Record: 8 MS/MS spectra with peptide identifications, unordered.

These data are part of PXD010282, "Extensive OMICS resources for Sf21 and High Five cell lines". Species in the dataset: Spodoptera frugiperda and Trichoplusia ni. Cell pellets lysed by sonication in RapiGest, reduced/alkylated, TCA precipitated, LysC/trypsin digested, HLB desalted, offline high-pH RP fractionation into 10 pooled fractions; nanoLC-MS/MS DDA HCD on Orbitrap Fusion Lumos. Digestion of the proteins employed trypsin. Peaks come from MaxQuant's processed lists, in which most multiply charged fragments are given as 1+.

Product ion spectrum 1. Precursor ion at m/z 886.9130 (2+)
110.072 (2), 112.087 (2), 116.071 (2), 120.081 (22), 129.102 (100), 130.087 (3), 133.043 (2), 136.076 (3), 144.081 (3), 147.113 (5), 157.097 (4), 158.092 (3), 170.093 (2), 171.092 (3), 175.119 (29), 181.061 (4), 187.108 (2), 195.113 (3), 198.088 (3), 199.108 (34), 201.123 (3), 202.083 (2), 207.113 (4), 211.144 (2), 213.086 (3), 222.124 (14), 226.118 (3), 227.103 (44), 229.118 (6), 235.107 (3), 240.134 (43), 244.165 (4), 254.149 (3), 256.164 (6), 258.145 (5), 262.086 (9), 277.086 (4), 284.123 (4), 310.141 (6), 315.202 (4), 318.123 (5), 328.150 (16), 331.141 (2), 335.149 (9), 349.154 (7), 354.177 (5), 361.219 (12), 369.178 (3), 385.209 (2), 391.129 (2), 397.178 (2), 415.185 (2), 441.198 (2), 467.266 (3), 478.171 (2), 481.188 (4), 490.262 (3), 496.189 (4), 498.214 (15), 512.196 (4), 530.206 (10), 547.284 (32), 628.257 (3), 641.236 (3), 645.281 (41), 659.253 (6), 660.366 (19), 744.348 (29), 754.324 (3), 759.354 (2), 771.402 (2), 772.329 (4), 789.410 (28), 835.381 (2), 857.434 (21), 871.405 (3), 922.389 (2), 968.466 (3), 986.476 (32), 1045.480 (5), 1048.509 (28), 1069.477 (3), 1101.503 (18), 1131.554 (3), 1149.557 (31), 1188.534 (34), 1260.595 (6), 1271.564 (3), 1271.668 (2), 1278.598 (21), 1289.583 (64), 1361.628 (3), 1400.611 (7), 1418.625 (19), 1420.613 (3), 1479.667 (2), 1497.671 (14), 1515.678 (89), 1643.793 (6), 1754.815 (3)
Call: EKPETSDELVFYC(cam)R
Est. probability: 99%
Fragment ions:
y1 +R 175.119
y2 +C(cam) 335.149
y3 +Y 498.214
y4 +F 645.281
y5 +V 744.348
y6 +L 857.434
y7 +E 986.476
y8 +D 1101.503
y9 +S 1188.534
y10 +T 1289.583
y11 +E 1418.625
y12 +P 1515.678
b2 +EK 258.145
y1-NH3 158.092
y2-NH3 318.123
y3-NH3 481.188
y4-NH3 628.257
y7-H2O 968.466
y10-H2O 1271.564
y11-H2O 1400.611
y12-H2O 1497.671
b2-H2O 240.134
internal PE-CO 199.108
internal PE 227.103
internal PET-H2O 310.141
internal PET 328.150
internal PETS 415.185
internal PETSD 530.206
internal PETSDE 659.253
imm R-NH3 112.087
imm F 120.081
imm C(cam) 133.043
imm Y 136.076

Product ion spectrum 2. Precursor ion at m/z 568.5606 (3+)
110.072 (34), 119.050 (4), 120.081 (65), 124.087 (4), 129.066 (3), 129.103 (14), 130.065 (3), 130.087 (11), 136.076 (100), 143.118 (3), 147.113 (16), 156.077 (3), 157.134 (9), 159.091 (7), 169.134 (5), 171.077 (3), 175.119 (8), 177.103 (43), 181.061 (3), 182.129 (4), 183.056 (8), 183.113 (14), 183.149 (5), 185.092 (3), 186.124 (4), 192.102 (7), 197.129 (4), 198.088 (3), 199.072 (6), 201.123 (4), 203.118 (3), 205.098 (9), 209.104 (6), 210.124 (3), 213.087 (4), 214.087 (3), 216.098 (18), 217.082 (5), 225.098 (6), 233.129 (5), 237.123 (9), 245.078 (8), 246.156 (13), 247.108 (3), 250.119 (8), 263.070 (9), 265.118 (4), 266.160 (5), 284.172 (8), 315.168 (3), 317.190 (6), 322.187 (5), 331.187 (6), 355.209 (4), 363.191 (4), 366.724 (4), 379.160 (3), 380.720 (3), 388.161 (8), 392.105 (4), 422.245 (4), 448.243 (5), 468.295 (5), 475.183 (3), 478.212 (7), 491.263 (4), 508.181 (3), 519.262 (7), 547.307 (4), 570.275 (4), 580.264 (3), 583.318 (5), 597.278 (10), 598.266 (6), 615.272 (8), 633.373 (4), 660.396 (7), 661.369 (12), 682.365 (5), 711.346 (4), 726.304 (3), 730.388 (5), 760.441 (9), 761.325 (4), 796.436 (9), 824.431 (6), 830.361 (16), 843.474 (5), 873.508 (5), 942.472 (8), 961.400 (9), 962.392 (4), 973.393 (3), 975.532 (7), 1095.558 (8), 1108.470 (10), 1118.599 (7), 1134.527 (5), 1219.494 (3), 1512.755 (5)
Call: GFM(ox)DEFMSQHDTDK
Est. probability: 99%
Fragment ions:
y1 +K 147.113
y3 +TD 363.191
y4 +D 478.212
y5 +H 615.272
y7 +SQ 830.361
y8 +M 961.400
y9 +F 1108.470
b2 +GF 205.098
y1-H2O 129.103
y1-NH3 130.087
y6-NH3 726.304
y10-H2O 1219.494
a2 177.103
imm H 110.072
imm F 120.081

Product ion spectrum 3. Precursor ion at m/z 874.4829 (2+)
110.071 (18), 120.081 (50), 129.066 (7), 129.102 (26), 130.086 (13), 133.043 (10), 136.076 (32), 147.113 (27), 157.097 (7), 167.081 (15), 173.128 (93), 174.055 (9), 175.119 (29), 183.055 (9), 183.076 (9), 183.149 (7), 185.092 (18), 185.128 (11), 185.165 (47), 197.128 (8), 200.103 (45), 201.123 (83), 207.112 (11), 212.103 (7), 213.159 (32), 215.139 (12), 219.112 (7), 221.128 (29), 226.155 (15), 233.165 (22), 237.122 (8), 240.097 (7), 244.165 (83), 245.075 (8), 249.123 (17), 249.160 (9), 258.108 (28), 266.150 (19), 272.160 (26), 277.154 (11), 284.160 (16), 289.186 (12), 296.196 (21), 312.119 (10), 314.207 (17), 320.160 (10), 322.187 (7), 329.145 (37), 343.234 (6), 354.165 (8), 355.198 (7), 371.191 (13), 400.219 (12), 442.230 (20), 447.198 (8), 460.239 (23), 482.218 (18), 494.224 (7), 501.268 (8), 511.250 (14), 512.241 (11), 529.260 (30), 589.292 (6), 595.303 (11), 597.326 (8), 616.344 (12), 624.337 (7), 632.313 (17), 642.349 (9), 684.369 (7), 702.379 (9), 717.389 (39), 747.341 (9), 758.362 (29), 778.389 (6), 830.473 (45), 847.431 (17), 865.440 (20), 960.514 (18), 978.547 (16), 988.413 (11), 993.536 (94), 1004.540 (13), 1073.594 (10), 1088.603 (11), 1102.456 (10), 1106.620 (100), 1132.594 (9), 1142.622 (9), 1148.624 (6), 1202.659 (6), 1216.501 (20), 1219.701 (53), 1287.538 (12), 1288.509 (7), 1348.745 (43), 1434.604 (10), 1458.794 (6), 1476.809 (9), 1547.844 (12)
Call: SLAQEILYITRPTDK
Est. probability: 99%
Fragment ions:
y1 +K 147.113
y4 +PTD 460.239
y5 +R 616.344
y6 +T 717.389
y7 +I 830.473
y8 +Y 993.536
y9 +L 1106.620
y10 +I 1219.701
y11 +E 1348.745
y12 +Q 1476.809
y13 +A 1547.844
b2 +SL 201.123
b3 +A 272.160
b4 +Q 400.219
b5 +E 529.260
b6 +I 642.349
y1-H2O 129.102
y1-NH3 130.086
y4-H2O 442.230
y9-H2O 1088.603
y12-H2O 1458.794
b5-H2O 511.250
b6-H2O 624.337
a2 173.128
a3 244.165
a5 501.268
internal LA 185.128
internal IT-H2O 197.128
internal AQ 200.103
internal IT 215.139
internal QE-H2O 240.097
internal LY-CO 249.160
internal QE 258.108
internal LY 277.154
internal AQE 329.145
internal QEI 371.191
imm Y 136.076

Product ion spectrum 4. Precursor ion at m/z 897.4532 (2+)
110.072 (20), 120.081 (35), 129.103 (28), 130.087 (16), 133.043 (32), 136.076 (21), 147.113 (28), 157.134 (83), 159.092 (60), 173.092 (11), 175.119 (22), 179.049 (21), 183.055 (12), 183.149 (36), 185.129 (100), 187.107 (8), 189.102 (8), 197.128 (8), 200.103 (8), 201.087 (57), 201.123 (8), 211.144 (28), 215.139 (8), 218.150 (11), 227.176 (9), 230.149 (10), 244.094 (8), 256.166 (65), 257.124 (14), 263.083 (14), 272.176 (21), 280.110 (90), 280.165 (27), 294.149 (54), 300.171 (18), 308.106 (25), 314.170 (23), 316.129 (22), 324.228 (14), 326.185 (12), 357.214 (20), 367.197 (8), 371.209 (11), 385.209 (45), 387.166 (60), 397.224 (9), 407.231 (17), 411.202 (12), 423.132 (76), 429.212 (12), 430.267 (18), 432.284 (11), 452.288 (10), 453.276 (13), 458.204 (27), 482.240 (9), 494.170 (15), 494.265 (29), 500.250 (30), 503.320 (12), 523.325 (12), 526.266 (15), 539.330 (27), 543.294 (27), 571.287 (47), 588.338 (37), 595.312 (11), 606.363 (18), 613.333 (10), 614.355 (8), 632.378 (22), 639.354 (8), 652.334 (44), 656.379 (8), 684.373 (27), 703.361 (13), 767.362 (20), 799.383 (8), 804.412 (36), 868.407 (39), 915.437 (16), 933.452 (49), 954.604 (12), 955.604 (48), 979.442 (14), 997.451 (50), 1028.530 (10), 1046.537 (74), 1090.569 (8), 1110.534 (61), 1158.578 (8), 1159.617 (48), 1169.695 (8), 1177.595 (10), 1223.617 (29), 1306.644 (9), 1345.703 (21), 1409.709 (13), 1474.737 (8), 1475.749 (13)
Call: AIAEWLLETDGTSLM(ox)K
Est. probability: 99%
Fragment ions:
y1 +K 147.113
y2 +M(ox) 294.149
y3 +L 407.231
y4 +S 494.265
y5 +T 595.312
y6 +G 652.334
y7 +D 767.362
y8 +T 868.407
y9 +E 997.451
y10 +L 1110.534
y11 +L 1223.617
y12 +W 1409.709
b2 +AI 185.129
b3 +A 256.166
b4 +E 385.209
b5 +W 571.287
b6 +L 684.373
y1-H2O 129.103
y1-NH3 130.087
y2-CH4SO 230.149
y4-CH4SO 430.267
y6-CH4SO 588.338
y7-CH4SO 703.361
y8-CH4SO 804.412
y9-CH4SO 933.452
y9-H2O 979.442
y10-CH4SO 1046.537
y11-CH4SO 1159.617
y12-CH4SO 1345.703
y13-CH4SO 1474.737
b4-H2O 367.197
a2 157.134
a4 357.214
a5 543.294
a6 656.379
internal IAE 314.170
internal AEW 387.166
internal EWL-H2O 411.202
internal EWL 429.212
internal IAEW 500.250
imm W 159.092
y13-CH4SO 13C 1475.749

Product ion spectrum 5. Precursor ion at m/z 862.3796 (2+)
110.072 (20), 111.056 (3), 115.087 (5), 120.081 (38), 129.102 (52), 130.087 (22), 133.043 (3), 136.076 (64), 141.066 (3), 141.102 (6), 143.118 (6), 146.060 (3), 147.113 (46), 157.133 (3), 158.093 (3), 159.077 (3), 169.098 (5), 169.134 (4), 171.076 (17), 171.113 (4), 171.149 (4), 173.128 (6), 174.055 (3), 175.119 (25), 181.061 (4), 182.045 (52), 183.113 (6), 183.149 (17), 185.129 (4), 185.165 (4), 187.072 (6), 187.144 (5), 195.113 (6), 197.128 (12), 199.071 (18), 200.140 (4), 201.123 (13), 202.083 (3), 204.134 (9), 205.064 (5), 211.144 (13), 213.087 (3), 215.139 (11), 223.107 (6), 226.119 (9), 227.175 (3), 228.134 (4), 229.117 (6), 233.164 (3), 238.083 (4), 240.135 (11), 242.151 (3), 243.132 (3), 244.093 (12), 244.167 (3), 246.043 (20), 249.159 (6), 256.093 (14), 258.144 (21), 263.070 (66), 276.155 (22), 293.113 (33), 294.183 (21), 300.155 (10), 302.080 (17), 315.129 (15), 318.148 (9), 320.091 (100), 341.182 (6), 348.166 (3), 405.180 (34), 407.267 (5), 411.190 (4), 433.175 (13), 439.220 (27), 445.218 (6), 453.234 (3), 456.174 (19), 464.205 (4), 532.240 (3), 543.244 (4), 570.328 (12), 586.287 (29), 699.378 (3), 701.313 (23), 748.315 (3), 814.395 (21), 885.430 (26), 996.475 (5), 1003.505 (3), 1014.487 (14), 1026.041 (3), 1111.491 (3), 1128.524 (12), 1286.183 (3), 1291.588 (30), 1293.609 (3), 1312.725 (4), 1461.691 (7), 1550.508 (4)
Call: DM(ox)GLYNEALDFYEK
Est. probability: 99%
Fragment ions:
y1 +K 147.113
y2 +E 276.155
y3 +Y 439.220
y4 +F 586.287
y5 +D 701.313
y6 +L 814.395
y7 +A 885.430
y8 +E 1014.487
y9 +N 1128.524
y10 +Y 1291.588
y12 +GL 1461.691
b2 +DM(ox) 263.070
b3 +G 320.091
b4 +L 433.175
y1-H2O 129.102
y1-NH3 130.087
y2-H2O 258.144
y8-H2O 996.475
y9-NH3 1111.491
b2-CH4SO 199.071
b3-CH4SO 256.093
b3-H2O 302.080
b5-CH4SO 532.240
a4 405.180
internal GL-CO 143.118
internal AL-CO 157.133
internal GL 171.113
internal AL 185.129
internal LD-CO 201.123
internal M(ox)G 205.064
internal LD 229.117
internal NE 244.093
internal YE 293.113
internal ALD 300.155
internal NEA 315.129
internal M(ox)GL 318.148
imm F 120.081
imm Y 136.076

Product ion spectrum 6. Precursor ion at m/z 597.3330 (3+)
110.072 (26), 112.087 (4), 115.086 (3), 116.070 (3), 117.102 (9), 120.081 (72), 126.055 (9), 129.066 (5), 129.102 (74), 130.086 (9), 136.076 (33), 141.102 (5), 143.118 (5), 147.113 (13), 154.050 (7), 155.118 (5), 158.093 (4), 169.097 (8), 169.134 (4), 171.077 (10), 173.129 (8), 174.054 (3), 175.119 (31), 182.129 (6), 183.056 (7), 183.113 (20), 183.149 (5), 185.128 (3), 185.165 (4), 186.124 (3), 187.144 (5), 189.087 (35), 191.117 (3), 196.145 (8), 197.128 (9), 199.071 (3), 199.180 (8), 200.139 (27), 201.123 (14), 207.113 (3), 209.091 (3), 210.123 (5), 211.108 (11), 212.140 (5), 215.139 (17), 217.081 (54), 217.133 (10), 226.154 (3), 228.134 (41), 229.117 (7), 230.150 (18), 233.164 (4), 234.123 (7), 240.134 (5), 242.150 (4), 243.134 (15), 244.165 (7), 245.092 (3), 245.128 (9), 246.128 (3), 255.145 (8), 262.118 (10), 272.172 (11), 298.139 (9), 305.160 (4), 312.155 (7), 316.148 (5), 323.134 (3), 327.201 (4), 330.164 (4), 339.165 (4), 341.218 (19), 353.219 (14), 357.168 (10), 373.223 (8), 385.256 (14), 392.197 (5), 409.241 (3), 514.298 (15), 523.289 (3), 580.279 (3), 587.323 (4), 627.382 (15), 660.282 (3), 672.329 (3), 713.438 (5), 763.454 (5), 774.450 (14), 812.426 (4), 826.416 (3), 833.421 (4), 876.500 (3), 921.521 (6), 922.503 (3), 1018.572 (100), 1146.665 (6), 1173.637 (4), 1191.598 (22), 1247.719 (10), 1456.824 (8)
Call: SEVQVTKPFFIELPR
Est. probability: 99%
Fragment ions:
y1 +R 175.119
y2 +P 272.172
y3 +L 385.256
y4 +E 514.298
y5 +I 627.382
y6 +F 774.450
y7 +F 921.521
y8 +P 1018.572
y9 +K 1146.665
y10 +T 1247.719
b2 +SE 217.081
b3 +V 316.148
y1-NH3 158.093
y2-NH3 255.145
y12-H2O 1456.824
b2-H2O 199.071
b3-H2O 298.139
a2 189.087
internal VQV 327.201
internal KPF 373.223
internal PFF 392.197
imm R-NH3 112.087
imm F 120.081

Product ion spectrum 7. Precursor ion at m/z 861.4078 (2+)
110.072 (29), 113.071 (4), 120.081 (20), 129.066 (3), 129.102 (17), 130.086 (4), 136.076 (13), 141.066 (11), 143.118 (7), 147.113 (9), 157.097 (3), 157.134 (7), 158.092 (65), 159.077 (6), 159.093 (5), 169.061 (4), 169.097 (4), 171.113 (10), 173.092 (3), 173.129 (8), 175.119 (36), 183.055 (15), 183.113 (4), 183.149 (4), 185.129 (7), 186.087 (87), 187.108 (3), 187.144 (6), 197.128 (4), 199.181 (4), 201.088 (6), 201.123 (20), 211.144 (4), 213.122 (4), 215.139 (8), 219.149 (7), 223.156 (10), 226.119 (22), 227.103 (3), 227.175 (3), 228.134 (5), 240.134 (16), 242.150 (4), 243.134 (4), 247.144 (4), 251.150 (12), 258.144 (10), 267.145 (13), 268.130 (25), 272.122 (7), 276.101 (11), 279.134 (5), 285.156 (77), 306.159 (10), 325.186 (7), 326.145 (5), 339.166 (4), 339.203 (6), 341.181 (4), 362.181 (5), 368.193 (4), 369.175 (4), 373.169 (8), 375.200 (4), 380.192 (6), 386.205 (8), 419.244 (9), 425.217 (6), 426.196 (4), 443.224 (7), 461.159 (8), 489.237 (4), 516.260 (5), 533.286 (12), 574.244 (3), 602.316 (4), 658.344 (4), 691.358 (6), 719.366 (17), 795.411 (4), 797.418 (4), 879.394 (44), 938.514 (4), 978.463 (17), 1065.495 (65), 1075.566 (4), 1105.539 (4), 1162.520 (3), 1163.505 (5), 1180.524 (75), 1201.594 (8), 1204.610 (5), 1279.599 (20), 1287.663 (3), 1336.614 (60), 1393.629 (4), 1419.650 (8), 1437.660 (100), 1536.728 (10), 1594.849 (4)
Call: NAVTGVDSVC(cam)WNLMR
Est. probability: 99%
Fragment ions:
y1 +R 175.119
y2 +M 306.159
y3 +L 419.244
y4 +N 533.286
y5 +W 719.366
y6 +C(cam) 879.394
y7 +V 978.463
y8 +S 1065.495
y9 +D 1180.524
y10 +V 1279.599
y11 +G 1336.614
y12 +T 1437.660
y13 +V 1536.728
b2 +NA 186.087
b3 +V 285.156
b4 +T 386.205
b5 +G 443.224
y4-NH3 516.260
y9-H2O 1162.520
y9-NH3 1163.505
y12-H2O 1419.650
b2-NH3 169.061
b3-H2O 267.145
b3-NH3 268.130
b4-H2O 368.193
b4-NH3 369.175
b5-H2O 425.217
b5-NH3 426.196
a2 158.092
internal GV-CO 129.102
internal TG-H2O 141.066
internal AV-CO 143.118
internal GV 157.097
internal TG 159.077
internal SV-H2O 169.097
internal AV 171.113
internal VT-CO 173.129
internal VT-H2O 183.113
internal SV 187.108
internal VT 201.123
internal NL 228.134
internal VTG-H2O 240.134
internal VTG 258.144
internal GVD 272.122
internal TGVD 373.169
internal C(cam)WN 461.159
internal C(cam)WNL 574.244
imm W 159.093

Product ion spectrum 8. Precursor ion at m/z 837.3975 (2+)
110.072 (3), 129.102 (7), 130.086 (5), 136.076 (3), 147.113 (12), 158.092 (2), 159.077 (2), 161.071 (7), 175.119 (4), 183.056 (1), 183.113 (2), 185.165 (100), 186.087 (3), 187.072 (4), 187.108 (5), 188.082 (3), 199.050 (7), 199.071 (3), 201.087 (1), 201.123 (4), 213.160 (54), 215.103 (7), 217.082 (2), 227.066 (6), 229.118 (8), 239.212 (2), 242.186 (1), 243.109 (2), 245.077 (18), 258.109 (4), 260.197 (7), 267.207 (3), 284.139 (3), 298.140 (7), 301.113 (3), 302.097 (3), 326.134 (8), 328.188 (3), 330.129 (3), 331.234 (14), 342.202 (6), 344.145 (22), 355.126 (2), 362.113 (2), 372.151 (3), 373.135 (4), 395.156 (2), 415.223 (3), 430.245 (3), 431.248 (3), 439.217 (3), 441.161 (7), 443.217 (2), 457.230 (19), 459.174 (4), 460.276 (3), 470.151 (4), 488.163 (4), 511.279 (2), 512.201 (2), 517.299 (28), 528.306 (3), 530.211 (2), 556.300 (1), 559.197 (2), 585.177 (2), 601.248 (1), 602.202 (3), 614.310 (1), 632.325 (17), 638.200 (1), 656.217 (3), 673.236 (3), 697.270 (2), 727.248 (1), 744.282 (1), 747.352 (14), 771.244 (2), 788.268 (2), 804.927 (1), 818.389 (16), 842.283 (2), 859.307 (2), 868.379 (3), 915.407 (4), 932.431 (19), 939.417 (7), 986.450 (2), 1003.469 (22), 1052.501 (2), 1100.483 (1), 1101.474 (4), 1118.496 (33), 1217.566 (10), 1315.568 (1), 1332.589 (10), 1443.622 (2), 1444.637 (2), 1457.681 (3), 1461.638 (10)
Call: LVEDVDANADDGEALK
Est. probability: 99%
Fragment ions:
y1 +K 147.113
y2 +L 260.197
y3 +A 331.234
y4 +E 460.276
y5 +G 517.299
y6 +D 632.325
y7 +D 747.352
y8 +A 818.389
y9 +N 932.431
y10 +A 1003.469
y11 +D 1118.496
y12 +V 1217.566
y13 +D 1332.589
y14 +E 1461.638
b2 +LV 213.160
b3 +E 342.202
b4 +D 457.230
b5 +V 556.300
y1-H2O 129.102
y1-NH3 130.086
y2-H2O 242.186
y6-H2O 614.310
y9-NH3 915.407
y10-NH3 986.450
y11-H2O 1100.483
y11-NH3 1101.474
y13-NH3 1315.568
y14-H2O 1443.622
b4-H2O 439.217
a2 185.165
a5 528.306
internal AN-CO 158.092
internal DA-CO 159.077
internal AN 186.087
internal DA 187.072
internal DV-CO 187.108
internal EA 201.087
internal VE-CO 201.123
internal DV 215.103
internal ED-CO 217.082
internal ED-H2O 227.066
internal VE 229.118
internal ED 245.077
internal GEA 258.109
internal DAN 301.113
internal ADD 302.097
internal VED-H2O 326.134
internal DVD 330.129
internal VED 344.145
internal DANA 372.151
internal DGEA 373.135
internal EDVD 459.174
y14-H2O 13C 1444.637